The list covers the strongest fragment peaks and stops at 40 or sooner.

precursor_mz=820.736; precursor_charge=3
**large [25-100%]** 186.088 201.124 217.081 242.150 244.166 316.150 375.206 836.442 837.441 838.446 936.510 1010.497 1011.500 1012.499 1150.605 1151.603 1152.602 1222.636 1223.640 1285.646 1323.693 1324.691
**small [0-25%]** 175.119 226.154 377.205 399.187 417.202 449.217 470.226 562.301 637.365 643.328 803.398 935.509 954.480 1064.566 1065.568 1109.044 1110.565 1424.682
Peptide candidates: unidentified
Neutral mass: 2459.186 Da

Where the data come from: organism=Maribacter sp. MAR_2009_72. Recorded for this sample: strain: MAR_2009_72 (DSM 29384); material: cells; medium: HaHa_100V with 0.3 g/L casamino acids; treatment: galactose; dose: 2 g/L; time: harvest at OD600 0.25. Digestion of the proteins employed trypsin. Mass spectrometer: Q Exactive HF. Fragmentation method: HCD.